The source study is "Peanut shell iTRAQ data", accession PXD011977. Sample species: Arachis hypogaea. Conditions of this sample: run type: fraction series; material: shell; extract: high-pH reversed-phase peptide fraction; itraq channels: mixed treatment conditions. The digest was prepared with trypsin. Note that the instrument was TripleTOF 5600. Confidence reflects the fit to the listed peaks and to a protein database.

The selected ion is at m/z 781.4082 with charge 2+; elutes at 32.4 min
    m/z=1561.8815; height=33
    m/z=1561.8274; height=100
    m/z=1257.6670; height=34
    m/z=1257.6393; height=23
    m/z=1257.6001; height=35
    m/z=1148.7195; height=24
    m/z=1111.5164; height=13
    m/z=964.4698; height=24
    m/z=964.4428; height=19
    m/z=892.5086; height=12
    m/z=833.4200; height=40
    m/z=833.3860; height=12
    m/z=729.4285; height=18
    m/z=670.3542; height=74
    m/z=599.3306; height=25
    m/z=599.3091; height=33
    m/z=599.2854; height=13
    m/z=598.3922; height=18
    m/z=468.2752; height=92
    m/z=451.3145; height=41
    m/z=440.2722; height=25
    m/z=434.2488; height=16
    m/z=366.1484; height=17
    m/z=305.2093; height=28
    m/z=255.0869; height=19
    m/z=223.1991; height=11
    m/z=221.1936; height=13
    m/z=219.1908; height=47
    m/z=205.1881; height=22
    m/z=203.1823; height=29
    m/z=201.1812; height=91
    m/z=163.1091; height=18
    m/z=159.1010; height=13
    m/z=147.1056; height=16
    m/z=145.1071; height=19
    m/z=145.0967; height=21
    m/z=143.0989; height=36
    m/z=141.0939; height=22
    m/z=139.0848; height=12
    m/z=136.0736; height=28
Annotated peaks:
136.0736  imm Y
366.1484  internal-MAY
451.3145  y1
468.2752  b1
598.3922  y2
599.3091  b2
670.3542  b3
729.4285  y3
833.4200  b4
964.4698  b5
1111.5164  b6
Hits: {"(+304.21)-YMAYMFK(+304.21)": 0.99}
Mods: an iTRAQ 8-plex tag on the N-terminus and an iTRAQ 8-plex tag on K7 | Monoisotopic mass: 1560.8294 Da | Residues the ladder does not order: none